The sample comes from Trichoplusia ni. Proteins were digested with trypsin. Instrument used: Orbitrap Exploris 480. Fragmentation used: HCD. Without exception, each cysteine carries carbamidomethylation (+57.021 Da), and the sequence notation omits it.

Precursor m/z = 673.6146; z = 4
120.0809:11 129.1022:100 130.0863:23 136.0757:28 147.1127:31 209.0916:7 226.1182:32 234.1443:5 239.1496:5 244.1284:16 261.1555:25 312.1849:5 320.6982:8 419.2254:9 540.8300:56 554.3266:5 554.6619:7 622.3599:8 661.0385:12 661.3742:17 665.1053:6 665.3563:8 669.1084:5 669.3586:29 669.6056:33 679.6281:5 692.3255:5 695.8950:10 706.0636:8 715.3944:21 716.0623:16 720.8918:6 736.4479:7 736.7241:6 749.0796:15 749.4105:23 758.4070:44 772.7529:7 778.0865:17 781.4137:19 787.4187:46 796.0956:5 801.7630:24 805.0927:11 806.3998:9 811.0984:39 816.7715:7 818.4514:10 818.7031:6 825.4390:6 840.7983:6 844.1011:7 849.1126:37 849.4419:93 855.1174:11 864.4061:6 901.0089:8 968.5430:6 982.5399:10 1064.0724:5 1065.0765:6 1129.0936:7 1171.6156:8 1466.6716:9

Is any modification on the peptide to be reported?
The answer is no.

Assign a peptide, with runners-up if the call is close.
* VRLDRLLVDYFLRTGYYESANK - very strong, 99%

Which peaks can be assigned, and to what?
- b2-NH3^2, 120.0809
- y1-H2O, 129.1022
- y1-NH3, 130.0863
- imm(Y), 136.0757
- y1, 147.1127
- b2-NH3, 239.1496
- y2-NH3, 244.1284
- y2, 261.1555
- b5-NH3^2, 312.1849
- b5^2, 320.6982
- y4, 419.2254
- b9^2, 540.8300
- b10^2, 622.3599
- b16^3, 661.0385
- b16^3+i, 661.3742
- parent-H2O^4, 669.1084
- parent-NH3^4, 669.3586
- parent-NH3^4+i, 669.6056
- b11^2, 695.8950
- b17^3, 715.3944
- b6-NH3, 736.4479
- y18^3, 736.7241
- b18^3, 758.4070
- b19^3, 787.4187
- y13^2, 806.3998
- b20^3, 811.0984
- b21^3, 849.1126
- b21^3+i, 849.4419
- b15-NH3^2, 901.0089
- b16-NH3^2, 982.5399
- b17-NH3^2, 1064.0724
- b19-H2O^2, 1171.6156

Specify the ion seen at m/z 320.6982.
The ion observed at m/z 320.6982 is b5^2. It represents the first 5 residues (VRLDR), charge 2+.